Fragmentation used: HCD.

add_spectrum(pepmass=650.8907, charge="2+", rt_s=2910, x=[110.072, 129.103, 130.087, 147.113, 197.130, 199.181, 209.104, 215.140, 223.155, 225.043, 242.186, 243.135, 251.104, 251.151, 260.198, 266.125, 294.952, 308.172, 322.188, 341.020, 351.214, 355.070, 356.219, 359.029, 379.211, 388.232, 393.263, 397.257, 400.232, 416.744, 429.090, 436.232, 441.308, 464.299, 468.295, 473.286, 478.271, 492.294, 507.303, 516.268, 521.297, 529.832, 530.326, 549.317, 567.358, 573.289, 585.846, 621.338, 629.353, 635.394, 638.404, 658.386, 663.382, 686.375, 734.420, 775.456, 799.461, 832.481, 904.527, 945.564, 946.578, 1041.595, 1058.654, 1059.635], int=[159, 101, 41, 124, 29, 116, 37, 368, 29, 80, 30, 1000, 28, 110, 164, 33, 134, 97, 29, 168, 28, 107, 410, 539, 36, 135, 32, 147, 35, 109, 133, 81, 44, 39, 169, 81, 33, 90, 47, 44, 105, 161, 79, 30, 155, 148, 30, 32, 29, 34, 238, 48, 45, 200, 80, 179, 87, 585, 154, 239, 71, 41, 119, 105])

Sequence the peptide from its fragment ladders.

In neutral form, the 2+ precursor at m/z 650.8907 has a mass of 1299.767 Da.

y series, C-terminal residue first, counted from water plus a proton (19.018):
y1 147.113: +128.095 = K
y2 260.198: +113.085 = L/I
y3 397.257: +137.059 = H
y4 468.295: +71.038 = A
y5 567.358: +99.063 = V
y6 638.404: +71.046 = A
y7 775.456: +137.052 = H
y8 832.481: +57.025 = G
y9 945.564: +113.083 = L/I
y10 1058.654: +113.090 = L/I
From the final y ion to the full peptide (MH+): 242.12 = tentatively E + L/I, or K + N, or N + Q, order unknown

b fragments, read from the N-terminus, starting with one proton (1.007):
b2 243.135: +242.128 = tentatively E + L/I, or K + N, order unknown
b3 356.219: +113.084 = L/I
b(n) 663.382: +307.163 = a stretch that the mass alone does not identify
b(n) 734.420: +71.038 = A
b(n) 904.527: +170.107 = tentatively A + V, or G + L/I, order unknown
b(n) 1041.595: +137.068 = H
Remainder from the last b ion to MH+ minus water: 241.17 = tentatively K + L/I, order unknown

Partial sequence: [242.128]LLGHAVAHLK. L stands for leucine or isoleucine, which have the same mass.

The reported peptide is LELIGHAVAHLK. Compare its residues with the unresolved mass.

- LE: calculated 242.127, observed 242.128
Its calculated mass is 1299.766 Da, and the precursor gives 1299.767.

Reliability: almost certain
Assigned peaks: {"147.11": "y(1)", "260.20": "y(2)", "397.26": "y(3)", "468.30": "y(4)", "567.36": "y(5)", "638.40": "y(6)", "775.46": "y(7)", "388.23": "y(7)²⁺", "832.48": "y(8)", "416.74": "y(8)²⁺", "945.56": "y(9)", "473.29": "y(9)²⁺", "1058.65": "y(10)", "529.83": "y(10)²⁺", "243.14": "b(2)", "356.22": "b(3)", "663.38": "b(6)", "734.42": "b(7)", "904.53": "b(9)", "1041.60": "b(10)", "521.30": "b(10)²⁺", "129.10": "y(1)-H2O", "130.09": "y(1)-NH3", "242.19": "y(2)-H2O", "215.14": "a(2)", "209.10": "internal-HA", "223.16": "internal-HL-CO", "251.15": "internal-HL", "266.13": "internal-GHA", "308.17": "internal-IGH", "322.19": "internal-AHL", "379.21": "internal-IGHA", "110.07": "immonium H"}